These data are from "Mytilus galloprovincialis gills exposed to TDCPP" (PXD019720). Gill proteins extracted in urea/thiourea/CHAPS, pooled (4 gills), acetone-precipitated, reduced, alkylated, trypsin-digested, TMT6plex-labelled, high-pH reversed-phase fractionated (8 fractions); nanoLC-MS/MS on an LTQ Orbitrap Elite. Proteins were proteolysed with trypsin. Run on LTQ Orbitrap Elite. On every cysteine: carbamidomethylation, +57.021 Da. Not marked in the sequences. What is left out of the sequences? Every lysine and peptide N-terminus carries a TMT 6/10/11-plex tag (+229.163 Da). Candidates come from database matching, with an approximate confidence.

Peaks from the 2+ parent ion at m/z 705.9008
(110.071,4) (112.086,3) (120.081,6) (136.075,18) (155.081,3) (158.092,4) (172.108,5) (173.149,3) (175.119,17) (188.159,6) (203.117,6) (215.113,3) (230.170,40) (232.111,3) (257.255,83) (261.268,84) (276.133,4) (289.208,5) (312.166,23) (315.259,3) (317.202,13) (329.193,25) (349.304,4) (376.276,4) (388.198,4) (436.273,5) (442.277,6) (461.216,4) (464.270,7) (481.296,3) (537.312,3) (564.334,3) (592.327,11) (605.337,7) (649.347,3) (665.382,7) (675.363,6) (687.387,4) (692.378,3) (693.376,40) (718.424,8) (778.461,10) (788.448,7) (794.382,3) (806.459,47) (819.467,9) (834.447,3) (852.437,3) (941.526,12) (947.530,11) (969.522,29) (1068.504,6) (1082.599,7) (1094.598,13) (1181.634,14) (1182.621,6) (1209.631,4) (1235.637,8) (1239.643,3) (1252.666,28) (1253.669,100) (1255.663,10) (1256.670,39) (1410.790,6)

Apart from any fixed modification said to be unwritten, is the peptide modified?
No, nothing to report.

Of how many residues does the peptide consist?
Length: 10 residues.

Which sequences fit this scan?
SFQTLYLPGR
Posterior probability: 0.99

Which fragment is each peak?
112.086: R-NH3 immonium, 120.081: F immonium, 136.075: Y immonium, 158.092: y1-NH3, 175.119: y1, 215.113: y2-NH3, 230.170: cleaved tag, 289.208: a1, 312.166: y3-NH3, 317.202: b1, 329.193: y3, 436.273: a2, 442.277: y4, 464.270: b2, 564.334: a3, 592.327: b3, 605.337: y5, 665.382: a4, 675.363: b4-H2O, 693.376: b4, 718.424: y6, 778.461: a5, 788.448: b5-H2O, 806.459: b5, 819.467: y7, 941.526: a6, 947.530: y8, 969.522: b6, 1082.599: b7, 1094.598: y9, 1410.790: parent

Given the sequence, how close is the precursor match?
The error is 0.0 ppm relative to the theoretical m/z of 705.9008.

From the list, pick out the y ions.
y1, y3, y4, y5, y6, y7, y8 and y9.